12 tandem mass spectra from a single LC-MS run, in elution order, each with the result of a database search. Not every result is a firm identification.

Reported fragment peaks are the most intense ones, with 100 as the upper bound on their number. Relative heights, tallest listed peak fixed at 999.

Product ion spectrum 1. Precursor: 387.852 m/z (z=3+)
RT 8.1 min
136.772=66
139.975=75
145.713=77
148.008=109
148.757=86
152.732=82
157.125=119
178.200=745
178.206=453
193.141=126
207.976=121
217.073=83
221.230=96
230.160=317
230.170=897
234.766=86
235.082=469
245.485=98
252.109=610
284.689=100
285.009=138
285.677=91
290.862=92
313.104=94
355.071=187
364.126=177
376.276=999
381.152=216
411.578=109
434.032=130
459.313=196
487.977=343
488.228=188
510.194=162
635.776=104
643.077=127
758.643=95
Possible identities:
#1 NHEEEM(ox)K(tmt), 98%
Modifications: oxidation on M6 and a TMT 6/10/11-plex tag on K7 | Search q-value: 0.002 | Observed mass: 1160.534 Da | Residues whose order the peaks leave open: N1-H2, E5-M6
Explained peaks: 376.276 y1, 252.109 b2, 381.152 b3, 510.194 b4, 459.313 y2-64, 235.082 b2-17, 364.126 b3-17, 230.170 intact tag

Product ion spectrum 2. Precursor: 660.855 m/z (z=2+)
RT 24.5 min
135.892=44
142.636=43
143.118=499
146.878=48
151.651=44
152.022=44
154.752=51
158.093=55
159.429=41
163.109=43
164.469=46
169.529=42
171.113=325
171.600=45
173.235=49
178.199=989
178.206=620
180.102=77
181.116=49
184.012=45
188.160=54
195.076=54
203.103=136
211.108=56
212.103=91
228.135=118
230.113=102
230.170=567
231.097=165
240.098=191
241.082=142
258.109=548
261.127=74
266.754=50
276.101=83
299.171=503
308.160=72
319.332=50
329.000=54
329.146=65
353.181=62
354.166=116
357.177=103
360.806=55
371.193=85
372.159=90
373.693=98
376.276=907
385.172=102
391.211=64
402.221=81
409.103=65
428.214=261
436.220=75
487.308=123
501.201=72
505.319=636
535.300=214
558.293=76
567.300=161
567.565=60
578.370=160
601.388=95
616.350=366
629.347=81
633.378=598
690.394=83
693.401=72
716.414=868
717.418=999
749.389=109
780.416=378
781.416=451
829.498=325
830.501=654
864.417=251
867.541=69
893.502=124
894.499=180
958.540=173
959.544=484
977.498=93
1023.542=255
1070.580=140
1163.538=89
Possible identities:
#1 AVQEIM(ox)QEK(tmt), 99%
Modifications: oxidation on M6 and a TMT 6/10/11-plex tag on K9 | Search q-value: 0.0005 | Source protein: Trifunctional purine biosynthetic protein adenosine-3 (Gart, Q64737) | Protein positions: 170-178 | Observed mass: 1319.695 Da | Residues whose order the peaks leave open: A1-V2
Explained peaks: 376.276 y1, 505.319 y2, 633.378 y3, 780.416 y4, 893.502 y5, 171.113 b2, 299.171 b3, 428.214 b4, 487.308 y2-18, 616.350 y3-17, 716.414 y4-64, 829.498 y5-64, 958.540 y6-64, 143.118 a2, 353.181 internal-QEI-18, 357.177 internal-VQE, 371.193 internal-QEI, 230.170 intact tag

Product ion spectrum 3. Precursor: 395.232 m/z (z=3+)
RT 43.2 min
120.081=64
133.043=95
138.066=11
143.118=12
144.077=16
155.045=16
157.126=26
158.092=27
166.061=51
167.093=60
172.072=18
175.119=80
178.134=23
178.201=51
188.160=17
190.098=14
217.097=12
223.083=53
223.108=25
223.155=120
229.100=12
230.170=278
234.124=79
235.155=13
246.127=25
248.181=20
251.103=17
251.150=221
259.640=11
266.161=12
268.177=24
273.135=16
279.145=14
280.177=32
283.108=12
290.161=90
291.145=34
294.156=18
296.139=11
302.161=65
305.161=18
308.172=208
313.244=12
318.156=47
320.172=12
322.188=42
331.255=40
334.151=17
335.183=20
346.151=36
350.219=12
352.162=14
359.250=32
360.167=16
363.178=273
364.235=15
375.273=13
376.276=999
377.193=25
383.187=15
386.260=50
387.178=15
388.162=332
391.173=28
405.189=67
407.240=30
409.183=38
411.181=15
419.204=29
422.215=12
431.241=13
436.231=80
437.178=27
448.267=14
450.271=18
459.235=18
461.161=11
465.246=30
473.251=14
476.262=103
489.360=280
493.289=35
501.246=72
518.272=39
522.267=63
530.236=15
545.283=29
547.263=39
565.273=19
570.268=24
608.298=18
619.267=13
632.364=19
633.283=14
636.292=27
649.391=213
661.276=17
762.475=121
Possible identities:
#1 NGIHLC(cam)LK(tmt), 99%
Modifications: carbamidomethylation on C6 and a TMT 6/10/11-plex tag on K8 | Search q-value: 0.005 | Source protein: Cytochrome P450 4A14 (Cyp4a14, O35728) | Protein positions: 497-504 | Observed mass: 1182.674 Da | Residues whose order the peaks leave open: N1-G2
Explained peaks: 376.276 y1, 489.360 y2, 649.391 y3, 762.475 y4, 450.271 y5^2, 172.072 b2, 422.215 b4, 359.250 y1-17, 632.364 y3-17, 155.045 b2-17, 405.189 b4-17, 518.272 b5-17, 259.640 b5-17^2, 144.077 a2, 308.172 internal-GIH, 364.235 internal-IHL, 411.181 internal-HLC(cam), 133.043 C(cam) immonium, 230.170 intact tag

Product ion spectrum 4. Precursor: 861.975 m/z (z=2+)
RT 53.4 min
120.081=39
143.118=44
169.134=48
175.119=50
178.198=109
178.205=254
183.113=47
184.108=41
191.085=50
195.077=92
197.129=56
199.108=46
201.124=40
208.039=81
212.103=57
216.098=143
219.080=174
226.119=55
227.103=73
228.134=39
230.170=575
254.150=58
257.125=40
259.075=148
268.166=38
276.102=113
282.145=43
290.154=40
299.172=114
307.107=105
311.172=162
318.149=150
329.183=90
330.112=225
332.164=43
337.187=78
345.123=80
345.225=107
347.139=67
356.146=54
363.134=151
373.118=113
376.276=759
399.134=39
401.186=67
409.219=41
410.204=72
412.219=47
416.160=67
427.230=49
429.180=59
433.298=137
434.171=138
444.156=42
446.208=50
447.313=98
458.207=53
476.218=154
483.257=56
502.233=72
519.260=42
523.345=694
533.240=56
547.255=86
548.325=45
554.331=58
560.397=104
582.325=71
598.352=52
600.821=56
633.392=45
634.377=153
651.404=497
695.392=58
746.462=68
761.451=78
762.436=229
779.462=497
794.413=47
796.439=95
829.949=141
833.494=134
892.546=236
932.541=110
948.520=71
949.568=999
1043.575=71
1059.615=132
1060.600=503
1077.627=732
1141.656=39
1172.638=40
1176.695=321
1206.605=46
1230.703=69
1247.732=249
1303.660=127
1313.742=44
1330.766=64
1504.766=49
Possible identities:
#1 LSQM(ox)AVQGLQQFK(tmt), 99%
Modifications: oxidation on M4 and a TMT 6/10/11-plex tag on K13 | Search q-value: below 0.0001 | Source protein: Translocation protein SEC63 homolog (Sec63, Q8VHE0) | Protein positions: 369-381 | Observed mass: 1721.935 Da | Residues whose order the peaks leave open: L1-S2
Explained peaks: 376.276 y1, 523.345 y2, 651.404 y3, 779.462 y4, 892.546 y5, 949.568 y6, 1077.627 y7, 1176.695 y8, 1247.732 y9, 201.124 b2, 329.183 b3, 476.218 b4, 547.255 b5, 633.392 y3-18, 634.377 y3-17, 761.451 y4-18, 762.436 y4-17, 932.541 y6-17, 1060.600 y7-17, 1230.703 y9-17, 1330.766 y10-64, 183.113 b2-18, 311.172 b3-18, 412.219 b4-64, 458.207 b4-18, 483.257 b5-64, 582.325 b6-64, 519.260 a5, 191.085 internal-M(ox)A-28, 216.098 internal-SQ, 219.080 internal-M(ox)A, 228.134 internal-VQ, 257.125 internal-QQ, 276.102 internal-QM(ox), 299.172 internal-AVQ, 318.149 internal-M(ox)AV, 345.123 internal-SQM(ox)-18, 347.139 internal-QM(ox)A, 363.134 internal-SQM(ox), 427.230 internal-QGLQ, 434.171 internal-SQM(ox)A, 446.208 internal-QM(ox)AV, 120.081 F immonium, 230.170 intact tag

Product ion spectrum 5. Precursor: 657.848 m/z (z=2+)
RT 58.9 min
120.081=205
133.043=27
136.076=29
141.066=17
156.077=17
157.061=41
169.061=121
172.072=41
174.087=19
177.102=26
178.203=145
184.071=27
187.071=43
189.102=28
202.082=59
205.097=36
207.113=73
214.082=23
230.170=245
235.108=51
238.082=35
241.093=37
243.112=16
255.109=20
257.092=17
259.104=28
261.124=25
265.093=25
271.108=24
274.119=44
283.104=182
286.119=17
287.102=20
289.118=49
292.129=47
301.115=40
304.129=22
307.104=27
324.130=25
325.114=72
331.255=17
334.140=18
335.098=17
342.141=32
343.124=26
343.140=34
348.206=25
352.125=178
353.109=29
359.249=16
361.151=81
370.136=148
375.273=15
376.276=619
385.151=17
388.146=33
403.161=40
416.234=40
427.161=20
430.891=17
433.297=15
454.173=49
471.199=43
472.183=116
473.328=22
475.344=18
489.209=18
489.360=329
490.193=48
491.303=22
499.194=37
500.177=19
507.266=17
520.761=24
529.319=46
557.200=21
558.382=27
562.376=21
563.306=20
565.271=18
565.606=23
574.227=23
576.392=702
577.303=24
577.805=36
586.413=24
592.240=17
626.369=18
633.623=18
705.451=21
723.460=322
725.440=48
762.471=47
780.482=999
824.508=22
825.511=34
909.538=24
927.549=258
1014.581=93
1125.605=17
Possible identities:
#1 EGNSFGFSLK(tmt), 99%
Modifications: a TMT 6/10/11-plex tag on K10 | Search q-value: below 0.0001 | Source protein: Na(+)/H(+) exchange regulatory cofactor NHE-RF3 (Pdzk1, Q9JIL4) | Protein positions: 141-150 | Observed mass: 1313.681 Da | Residues whose order the peaks leave open: E1-G2
Explained peaks: 376.276 y1, 489.360 y2, 576.392 y3, 723.460 y4, 780.482 y5, 927.549 y6, 1014.581 y7, 187.071 b2, 301.115 b3, 388.146 b4, 592.240 b6, 359.249 y1-17, 558.382 y3-18, 705.451 y4-18, 762.471 y5-18, 909.538 y6-18, 169.061 b2-18, 283.104 b3-18, 370.136 b4-18, 574.227 b6-18, 172.072 internal-GN, 174.087 internal-NS-28, 177.102 internal-FG-28, 184.071 internal-NS-18, 202.082 internal-NS, 205.097 internal-FG, 207.113 internal-SF-28, 235.108 internal-SF, 241.093 internal-GNS-18, 259.104 internal-GNS, 274.119 internal-SFG-18, 292.129 internal-SFG, 120.081 F immonium, 230.170 intact tag

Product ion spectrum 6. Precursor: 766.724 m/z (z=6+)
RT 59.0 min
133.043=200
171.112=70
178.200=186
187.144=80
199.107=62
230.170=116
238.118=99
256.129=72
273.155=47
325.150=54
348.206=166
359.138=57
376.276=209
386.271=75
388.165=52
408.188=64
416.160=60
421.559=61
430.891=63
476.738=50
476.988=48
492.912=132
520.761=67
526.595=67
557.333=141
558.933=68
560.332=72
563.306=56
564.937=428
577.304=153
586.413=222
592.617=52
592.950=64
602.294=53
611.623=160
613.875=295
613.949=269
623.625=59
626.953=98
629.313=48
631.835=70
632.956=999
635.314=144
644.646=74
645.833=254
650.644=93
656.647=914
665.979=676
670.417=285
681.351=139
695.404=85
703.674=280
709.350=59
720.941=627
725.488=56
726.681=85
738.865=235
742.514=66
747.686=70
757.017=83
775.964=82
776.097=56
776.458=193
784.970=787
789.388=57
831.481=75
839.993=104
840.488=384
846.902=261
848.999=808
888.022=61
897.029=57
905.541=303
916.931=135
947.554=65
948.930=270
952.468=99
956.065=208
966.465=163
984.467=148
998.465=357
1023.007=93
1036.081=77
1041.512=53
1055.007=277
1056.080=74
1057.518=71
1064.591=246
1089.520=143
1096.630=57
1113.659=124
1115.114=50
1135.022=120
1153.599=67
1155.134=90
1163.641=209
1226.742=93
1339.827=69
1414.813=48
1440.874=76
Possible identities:
#1 (tmt)-RPPDAGGC(cam)LHADTDM(ox)GVLC(cam)PTGC(cam)TLQQTLLNQERPIK(tmt) picked at isotope +1, 99%
Modifications: a TMT 6/10/11-plex tag on the N-terminus, carbamidomethylation on C8, oxidation on M15, carbamidomethylation on C19, carbamidomethylation on C23 and a TMT 6/10/11-plex tag on K37 | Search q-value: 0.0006 | Source protein: Fibrinogen beta chain (Fgb, Q8K0E8) | Protein positions: 78-114 | Observed mass: 4594.300 Da (M+1 peak) | Residues whose order the peaks leave open: P2-D4, A5-C8, N31-E33, P35-I36
Explained peaks: 376.276 y1, 586.413 y3, 742.514 y4, 1113.659 y7, 557.333 y7^2, 1226.742 y8, 613.875 y8^2, 1339.827 y9, 670.417 y9^2, 1440.874 y10, 720.941 y10^2, 784.970 y11^2, 848.999 y12^2, 905.541 y13^2, 956.065 y14^2, 1036.081 y15^2, 1064.591 y16^2, 1115.114 y17^2, 1163.641 y18^2, 776.097 y18^3, 386.271 b1, 695.404 b4, 348.206 b4^2, 520.761 b8^2, 1153.599 b9, 577.304 b9^2, 645.833 b10^2, 430.891 b10^3, 681.351 b11^2, 738.865 b12^2, 492.912 b12^3, 789.388 b13^2, 526.595 b13^3, 846.902 b14^2, 564.937 b14^3, 613.949 b15^3, 948.930 b16^2, 632.956 b16^3, 998.465 b17^2, 665.979 b17^3, 1055.007 b18^2, 703.674 b18^3, 1135.022 b19^2, 757.017 b19^3, 725.488 y4-17, 1096.630 y7-17, 775.964 y11-18^2, 776.458 y11-17^2, 839.993 y12-18^2, 840.488 y12-17^2, 897.029 y13-17^2, 947.554 y14-17^2, 1056.080 y16-17^2, 1155.134 y18-17^2, 171.112 internal-PT-28, 199.107 internal-PT, 238.118 internal-PTG-18, 256.129 internal-PTG, 359.138 internal-C(cam)PT, 388.165 internal-GGC(cam)L, 416.160 internal-C(cam)PTG, 133.043 C(cam) immonium, 230.170 intact tag

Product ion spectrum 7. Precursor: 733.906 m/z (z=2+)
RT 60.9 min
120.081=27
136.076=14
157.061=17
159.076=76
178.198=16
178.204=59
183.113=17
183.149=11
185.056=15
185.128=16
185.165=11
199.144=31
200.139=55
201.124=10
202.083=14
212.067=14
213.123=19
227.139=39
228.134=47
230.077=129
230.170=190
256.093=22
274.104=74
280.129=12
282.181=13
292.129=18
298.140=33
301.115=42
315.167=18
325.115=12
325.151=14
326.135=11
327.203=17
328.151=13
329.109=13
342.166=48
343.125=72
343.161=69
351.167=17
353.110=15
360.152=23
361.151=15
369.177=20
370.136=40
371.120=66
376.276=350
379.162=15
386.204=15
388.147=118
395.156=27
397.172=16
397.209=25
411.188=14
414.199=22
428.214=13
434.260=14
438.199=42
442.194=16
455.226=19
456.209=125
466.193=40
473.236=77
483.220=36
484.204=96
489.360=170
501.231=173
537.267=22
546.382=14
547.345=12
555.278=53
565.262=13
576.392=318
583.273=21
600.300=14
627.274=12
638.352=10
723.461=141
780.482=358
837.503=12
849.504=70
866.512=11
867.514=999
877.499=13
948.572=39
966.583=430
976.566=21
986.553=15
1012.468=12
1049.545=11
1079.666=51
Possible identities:
#1 SADNLVSGFSLK(tmt), 99%
Modifications: a TMT 6/10/11-plex tag on K12 | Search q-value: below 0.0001 | Source protein: Plasma kallikrein (Klkb1, P26262) | Protein positions: 181-192 | Observed mass: 1465.797 Da | Residues whose order the peaks leave open: S1-A2
Explained peaks: 376.276 y1, 489.360 y2, 576.392 y3, 723.461 y4, 780.482 y5, 867.514 y6, 434.260 y6^2, 966.583 y7, 1079.666 y8, 159.076 b2, 274.104 b3, 388.147 b4, 501.231 b5, 600.300 b6, 849.504 y6-18, 948.572 y7-18, 256.093 b3-18, 370.136 b4-18, 371.120 b4-17, 483.220 b5-18, 484.204 b5-17, 583.273 b6-17, 360.152 a4, 473.236 a5, 183.113 internal-SL-18, 200.139 internal-NL-28, 201.124 internal-SL, 202.083 internal-DN-28, 228.134 internal-NL, 230.077 internal-DN, 292.129 internal-SGF, 301.115 internal-ADN, 327.203 internal-NLV, 343.161 internal-DNL, 379.162 internal-SGFS, 414.199 internal-ADNL, 120.081 F immonium, 230.170 intact tag

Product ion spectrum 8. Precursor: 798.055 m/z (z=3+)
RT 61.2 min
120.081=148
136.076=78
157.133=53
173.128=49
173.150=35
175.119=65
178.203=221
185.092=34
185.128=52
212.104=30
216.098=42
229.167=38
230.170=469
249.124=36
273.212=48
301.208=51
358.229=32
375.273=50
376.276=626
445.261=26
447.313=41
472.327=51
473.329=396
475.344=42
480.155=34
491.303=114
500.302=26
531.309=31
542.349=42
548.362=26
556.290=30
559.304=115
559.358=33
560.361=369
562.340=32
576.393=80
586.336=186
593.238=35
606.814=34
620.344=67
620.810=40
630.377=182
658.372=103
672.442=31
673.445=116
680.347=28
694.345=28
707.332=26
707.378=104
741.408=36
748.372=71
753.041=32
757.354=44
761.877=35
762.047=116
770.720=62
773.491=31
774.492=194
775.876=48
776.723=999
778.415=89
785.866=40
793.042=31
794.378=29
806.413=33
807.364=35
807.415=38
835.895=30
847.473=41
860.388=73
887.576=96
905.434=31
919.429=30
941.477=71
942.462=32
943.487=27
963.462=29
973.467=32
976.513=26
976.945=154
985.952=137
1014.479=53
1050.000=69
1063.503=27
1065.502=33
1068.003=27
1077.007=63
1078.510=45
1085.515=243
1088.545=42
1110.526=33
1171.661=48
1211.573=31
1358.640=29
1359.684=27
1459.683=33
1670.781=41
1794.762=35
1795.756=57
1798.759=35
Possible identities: none found
Observed mass: 2391.143 Da

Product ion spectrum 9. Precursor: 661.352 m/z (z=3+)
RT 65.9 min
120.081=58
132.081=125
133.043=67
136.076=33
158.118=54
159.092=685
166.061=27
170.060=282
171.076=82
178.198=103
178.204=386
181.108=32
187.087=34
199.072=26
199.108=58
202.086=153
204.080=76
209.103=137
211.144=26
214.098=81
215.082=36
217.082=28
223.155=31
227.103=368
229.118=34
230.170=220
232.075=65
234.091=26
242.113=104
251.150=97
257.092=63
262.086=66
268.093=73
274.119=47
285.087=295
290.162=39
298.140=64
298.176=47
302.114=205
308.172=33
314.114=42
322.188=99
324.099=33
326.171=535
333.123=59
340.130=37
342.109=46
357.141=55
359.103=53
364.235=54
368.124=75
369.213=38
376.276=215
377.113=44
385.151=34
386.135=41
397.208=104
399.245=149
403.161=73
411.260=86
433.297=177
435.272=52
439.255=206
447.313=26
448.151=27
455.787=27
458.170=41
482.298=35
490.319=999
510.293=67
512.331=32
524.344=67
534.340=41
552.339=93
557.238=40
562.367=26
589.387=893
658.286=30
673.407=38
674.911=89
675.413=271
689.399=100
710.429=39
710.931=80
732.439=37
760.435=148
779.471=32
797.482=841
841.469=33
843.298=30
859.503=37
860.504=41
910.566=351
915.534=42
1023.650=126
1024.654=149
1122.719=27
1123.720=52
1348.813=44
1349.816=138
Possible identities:
#1 WDTC(cam)APEVILHAVGGK(tmt), 99%
Modifications: carbamidomethylation on C4 and a TMT 6/10/11-plex tag on K16 | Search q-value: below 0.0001 | Source protein: 3'(2'),5'-bisphosphate nucleotidase 1 (Bpnt1, Q9Z0S1) | Protein positions: 246-261 | Observed mass: 1981.034 Da | Residues whose order the peaks leave open: W1-D2, P6-E7, H11-A12
Explained peaks: 376.276 y1, 433.297 y2, 490.319 y3, 589.387 y4, 797.482 y6, 399.245 y6^2, 910.566 y7, 455.787 y7^2, 1023.650 y8, 512.331 y8^2, 1122.719 y9, 1348.813 y11, 674.911 y11^2, 710.429 y12^2, 302.114 b2, 403.161 b3, 385.151 b3-18, 274.119 a2, 181.108 internal-HA-28, 199.072 internal-DT-18, 199.108 internal-PE-28, 204.080 internal-C(cam)A-28, 209.103 internal-HA, 217.082 internal-DT, 223.155 internal-LH-28, 227.103 internal-PE, 229.118 internal-EV, 232.075 internal-C(cam)A, 234.091 internal-TC(cam)-28, 251.150 internal-LH, 262.086 internal-TC(cam), 298.140 internal-APE, 308.172 internal-HAV, 322.188 internal-LHA, 326.171 internal-PEV, 333.123 internal-TC(cam)A, 359.103 internal-DTC(cam)-18, 364.235 internal-ILH, 377.113 internal-DTC(cam), 397.208 internal-APEV, 435.272 internal-ILHA, 439.255 internal-PEVI, 448.151 internal-DTC(cam)A, 458.170 internal-C(cam)APE, 552.339 internal-PEVIL, 689.399 internal-PEVILH, 133.043 C(cam) immonium, 159.092 W immonium, 230.170 intact tag, 1024.654 y8 13C

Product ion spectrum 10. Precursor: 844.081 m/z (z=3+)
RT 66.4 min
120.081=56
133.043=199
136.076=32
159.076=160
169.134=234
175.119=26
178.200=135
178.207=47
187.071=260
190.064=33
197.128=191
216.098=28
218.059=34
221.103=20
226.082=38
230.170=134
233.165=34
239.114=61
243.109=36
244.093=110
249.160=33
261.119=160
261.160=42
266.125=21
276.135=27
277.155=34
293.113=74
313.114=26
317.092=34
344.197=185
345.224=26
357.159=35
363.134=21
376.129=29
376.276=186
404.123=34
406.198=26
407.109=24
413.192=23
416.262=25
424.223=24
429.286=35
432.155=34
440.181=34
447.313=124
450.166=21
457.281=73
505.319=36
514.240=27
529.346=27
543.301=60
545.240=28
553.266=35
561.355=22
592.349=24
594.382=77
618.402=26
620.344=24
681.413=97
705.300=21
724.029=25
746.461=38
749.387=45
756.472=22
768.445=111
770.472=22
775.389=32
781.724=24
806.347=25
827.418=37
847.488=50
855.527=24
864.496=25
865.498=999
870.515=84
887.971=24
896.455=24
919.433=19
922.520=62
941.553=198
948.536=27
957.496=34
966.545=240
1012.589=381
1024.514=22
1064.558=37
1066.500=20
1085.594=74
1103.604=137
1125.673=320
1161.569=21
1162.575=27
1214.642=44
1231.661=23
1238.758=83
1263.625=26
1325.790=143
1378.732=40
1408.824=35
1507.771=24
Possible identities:
#1 DAGC(cam)PVFLYEFQHTPSSFAK(tmt), 99%
Modifications: carbamidomethylation on C4 and a TMT 6/10/11-plex tag on K20 | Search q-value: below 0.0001 | Observed mass: 2529.221 Da | Residues whose order the peaks leave open: D1-A2, P5-Y9
Explained peaks: 376.276 y1, 447.313 y2, 594.382 y3, 681.413 y4, 768.445 y5, 865.498 y6, 966.545 y7, 1103.604 y8, 1231.661 y9, 1378.732 y10, 1507.771 y11, 187.071 b2, 244.093 b3, 404.123 b4, 847.488 y6-18, 948.536 y7-18, 1085.594 y8-18, 543.301 y8-18^2, 1214.642 y9-17, 226.082 b3-18, 159.076 a2, 216.098 a3, 376.129 a4, 169.134 internal-PV-28, 190.064 internal-GC(cam)-28, 197.128 internal-PV, 218.059 internal-GC(cam), 221.103 internal-HT-18, 233.165 internal-FL-28, 239.114 internal-HT, 249.160 internal-LY-28, 261.160 internal-FL, 266.125 internal-QH, 276.135 internal-FQ, 277.155 internal-LY, 293.113 internal-YE, 344.197 internal-PVF, 357.159 internal-C(cam)PV, 406.198 internal-LYE, 413.192 internal-FQH, 424.223 internal-FLY, 440.181 internal-YEF, 457.281 internal-PVFL, 514.240 internal-FQHT, 553.266 internal-FLYE, 620.344 internal-PVFLY, 749.387 internal-PVFLYE, 120.081 F immonium, 133.043 C(cam) immonium, 136.076 Y immonium, 230.170 intact tag

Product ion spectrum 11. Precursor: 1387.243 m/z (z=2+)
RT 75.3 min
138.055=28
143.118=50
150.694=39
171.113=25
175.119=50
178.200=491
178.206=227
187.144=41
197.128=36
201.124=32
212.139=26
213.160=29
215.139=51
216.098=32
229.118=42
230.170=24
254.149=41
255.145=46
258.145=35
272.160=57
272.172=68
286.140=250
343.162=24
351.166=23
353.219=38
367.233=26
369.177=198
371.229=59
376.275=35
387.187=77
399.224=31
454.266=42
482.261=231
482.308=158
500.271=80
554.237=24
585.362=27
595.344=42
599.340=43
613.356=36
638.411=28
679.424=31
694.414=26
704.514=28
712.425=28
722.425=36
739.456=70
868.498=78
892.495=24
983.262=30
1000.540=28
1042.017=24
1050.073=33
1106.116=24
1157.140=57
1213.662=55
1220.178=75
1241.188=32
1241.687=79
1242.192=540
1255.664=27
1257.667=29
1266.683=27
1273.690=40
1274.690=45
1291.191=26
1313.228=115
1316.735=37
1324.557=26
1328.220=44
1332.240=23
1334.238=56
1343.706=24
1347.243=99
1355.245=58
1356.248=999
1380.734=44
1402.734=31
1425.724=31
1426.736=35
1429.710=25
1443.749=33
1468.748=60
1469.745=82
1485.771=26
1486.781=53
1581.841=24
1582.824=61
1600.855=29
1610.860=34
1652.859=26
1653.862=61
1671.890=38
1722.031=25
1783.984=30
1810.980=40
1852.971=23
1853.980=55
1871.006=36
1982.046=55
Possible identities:
#1 IDGITIVQSLAIM(ox)EYLEETRPIPR, 99%
Modifications: oxidation on M13 | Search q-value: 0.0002 | Source protein: Maleylacetoacetate isomerase (Gstz1, Q9WVL0) | Protein positions: 64-87 | Observed mass: 2772.471 Da | Residues whose order the peaks leave open: I1-D2, Q8-M13, Y15-E17, P21-I22
Explained peaks: 175.119 y1, 272.172 y2, 482.308 y4, 638.411 y5, 739.456 y6, 868.498 y7, 1273.690 y10, 1402.734 y11, 229.118 b2, 286.140 b3, 399.224 b4, 500.271 b5, 613.356 b6, 712.425 b7, 255.145 y2-17, 722.425 y6-17, 1485.771 y12-64, 482.261 b5-18, 595.344 b6-18, 694.414 b7-18, 1291.191 b23-18^2, 201.124 a2, 258.145 a3, 371.229 a4, 585.362 a6, 1355.245 p-64^2, 254.149 internal-GIT-18, 272.160 internal-GIT, 387.187 internal-DGIT, 1274.690 y10 13C

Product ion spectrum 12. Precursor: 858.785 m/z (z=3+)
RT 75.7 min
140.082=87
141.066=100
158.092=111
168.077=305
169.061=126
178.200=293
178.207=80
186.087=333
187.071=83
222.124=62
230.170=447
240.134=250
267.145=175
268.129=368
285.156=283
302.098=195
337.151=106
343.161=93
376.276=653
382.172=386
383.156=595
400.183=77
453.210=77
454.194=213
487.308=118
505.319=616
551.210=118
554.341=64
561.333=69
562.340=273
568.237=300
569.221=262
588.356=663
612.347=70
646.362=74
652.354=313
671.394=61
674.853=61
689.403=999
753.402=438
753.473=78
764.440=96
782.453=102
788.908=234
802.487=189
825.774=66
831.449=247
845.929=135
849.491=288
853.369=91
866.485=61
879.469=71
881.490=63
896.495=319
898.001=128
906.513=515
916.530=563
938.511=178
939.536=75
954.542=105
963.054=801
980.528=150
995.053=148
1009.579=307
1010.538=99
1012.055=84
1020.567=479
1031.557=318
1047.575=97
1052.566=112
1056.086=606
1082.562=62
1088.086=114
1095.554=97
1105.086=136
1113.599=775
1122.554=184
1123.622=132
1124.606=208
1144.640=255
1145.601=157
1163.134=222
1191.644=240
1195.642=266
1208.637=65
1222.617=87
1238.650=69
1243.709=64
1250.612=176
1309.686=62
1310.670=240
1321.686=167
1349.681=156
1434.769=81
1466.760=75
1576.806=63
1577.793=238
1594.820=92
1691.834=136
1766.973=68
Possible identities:
#1 QGVDADINGLRQVLDNLTM(ox)EK(tmt), 99%
Modifications: oxidation on M19 and a TMT 6/10/11-plex tag on K21 | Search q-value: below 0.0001 | Source protein: Keratin, type I cytoskeletal 9 (KRT9, P35527) | Protein positions: 251-271 | Observed mass: 2573.333 Da | Residues whose order the peaks leave open: Q1-G2, G9-V13
Explained peaks: 376.276 y1, 505.319 y2, 652.354 y3, 753.402 y4, 866.485 y5, 980.528 y6, 1095.554 y7, 1208.637 y8, 881.490 y13^2, 938.511 y14^2, 995.053 y15^2, 1052.566 y16^2, 1088.086 y17^2, 1145.601 y18^2, 186.087 b2, 285.156 b3, 400.183 b4, 1594.820 b15, 487.308 y2-18, 588.356 y3-64, 689.403 y4-64, 802.487 y5-64, 916.530 y6-64, 1031.557 y7-64, 1144.640 y8-64, 1243.709 y9-64, 849.491 y13-64^2, 906.513 y14-64^2, 963.054 y15-64^2, 1020.567 y16-64^2, 1056.086 y17-64^2, 1113.599 y18-64^2, 168.077 b2-18, 169.061 b2-17, 267.145 b3-18, 268.129 b3-17, 382.172 b4-18, 383.156 b4-17, 453.210 b5-18, 454.194 b5-17, 568.237 b6-18, 569.221 b6-17, 853.369 b9-17, 1122.554 b11-17, 1250.612 b12-17, 1349.681 b13-17, 674.853 b13-18^2, 1576.806 b15-18, 1577.793 b15-17, 788.908 b15-18^2, 1691.834 b16-17, 845.929 b16-18^2, 158.092 a2, 302.098 internal-DAD, 343.161 internal-DIN, 230.170 intact tag

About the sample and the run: Organism of origin: Mus musculus. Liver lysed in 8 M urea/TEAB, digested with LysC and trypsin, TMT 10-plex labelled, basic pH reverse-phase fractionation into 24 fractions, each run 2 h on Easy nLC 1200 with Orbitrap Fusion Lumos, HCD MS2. Sample conditions: run type: fraction series; material: liver; genotype: Hlcs floxed; time: 24 h fasted; tmt mix: eGFP-injected control and iCre-injected Hlcs liver knockout; fraction: 3. Protein cleavage by trypsin. The instrument in this experiment was Orbitrap Fusion Lumos; ions were fragmented by HCD.